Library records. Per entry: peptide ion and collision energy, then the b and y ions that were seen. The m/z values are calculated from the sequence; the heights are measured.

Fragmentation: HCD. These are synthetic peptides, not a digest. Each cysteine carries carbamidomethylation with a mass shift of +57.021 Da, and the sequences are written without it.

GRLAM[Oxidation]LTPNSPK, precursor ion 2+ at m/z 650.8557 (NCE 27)
147.113 9 y1
214.130 5 b2
244.166 100 y2
331.198 23 y3
529.277 9 b10++
542.293 45 y5
577.803 9 b11++
643.341 27 y6
658.370 14 b6
759.418 55 b7
970.514 18 b9
1057.546 64 b10

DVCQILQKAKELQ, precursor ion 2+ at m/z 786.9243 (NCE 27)
147.076 53 y1
215.103 10 b2
260.160 34 y2
375.133 28 b3
389.203 7 y3
493.260 4 b8++
503.192 50 b4
517.298 22 y4
592.826 7 b10++
599.861 8 y10++
616.276 47 b5
657.348 78 b11++
679.877 63 y11++
713.890 100 b12++
716.430 28 y6
844.489 27 y7
857.419 10 b7
957.573 47 y8
1056.551 29 b9
1070.657 17 y9
1184.646 11 b10
1198.715 7 y10
1313.688 9 b11
1426.772 6 b12

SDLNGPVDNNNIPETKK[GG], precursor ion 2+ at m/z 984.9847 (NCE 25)
261.156 6 y1
316.150 2 b3
389.251 5 y2
430.193 20 b4
487.215 4 b5
490.298 9 y3
619.341 2 y4
683.336 3 b7
716.394 100 y5
741.881 7 y12++
770.392 15 y13++
798.363 4 b8
827.413 9 y14++
829.478 5 y6
883.955 11 y15++
943.521 4 y7
1026.449 3 b10
1057.564 4 y8
1140.492 4 b11
1171.607 8 y9
1253.576 26 b12
1286.634 10 y10
1482.755 7 y12
1539.776 7 y13

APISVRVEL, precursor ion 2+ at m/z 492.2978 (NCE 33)
132.102 3 y1
169.097 23 b2
282.181 2 b3
456.779 21 y8++
516.314 4 y4
615.382 8 y5
624.383 2 b6
702.414 100 y6
815.499 61 y7
852.494 2 b8
912.551 9 y8

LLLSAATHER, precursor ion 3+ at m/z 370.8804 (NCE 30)
175.119 16 y1
221.114 9 y3++
227.175 33 b2
271.638 14 y4++
304.162 12 y2
307.156 19 y5++
342.675 24 y6++
386.191 42 y7++
441.220 26 y3
442.733 12 y8++
542.268 43 y4
613.305 60 y5
684.342 62 y6
771.374 100 y7
884.458 5 y8

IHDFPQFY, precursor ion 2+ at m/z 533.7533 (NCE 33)
182.081 70 y1
251.150 24 b2
305.653 7 b5++
329.150 46 y2
366.177 47 b3
369.682 7 b6++
443.216 3 b7++
513.246 100 b4
554.261 3 y4
610.298 16 b5
738.357 85 b6
885.425 12 b7

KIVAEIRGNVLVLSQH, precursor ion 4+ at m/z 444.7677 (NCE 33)
156.077 100 y1
242.186 6 b2
242.629 4 y4++
284.135 5 y2
341.255 4 b3
371.167 29 y3
412.292 2 b4
484.251 29 y4
491.296 49 b9++
540.830 48 b10++
541.334 31 b5
597.372 11 b11++
646.906 1 b12++
981.584 4 b9
1080.652 2 b10

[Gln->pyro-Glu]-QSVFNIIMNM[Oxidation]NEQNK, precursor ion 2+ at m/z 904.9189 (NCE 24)
147.113 7 y1
261.156 9 y2
389.214 10 y3
445.208 17 b4
559.251 33 b5
632.300 11 y5
672.335 100 b6
756.353 7 y12++
779.335 7 y6
785.419 30 b7
893.378 37 y7
1024.419 74 y8
1137.503 76 y9
1177.538 5 b10
1250.587 14 y10
1364.630 7 y11

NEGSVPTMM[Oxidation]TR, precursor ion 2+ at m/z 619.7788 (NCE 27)
175.119 1 y1
244.093 27 b2
276.167 1 y2
301.114 7 b3
376.675 9 y6++
388.146 12 b4
426.209 2 y7++
487.215 3 b5
655.290 2 y5
752.343 100 y6
851.411 13 y7
938.443 9 y8
995.465 33 y9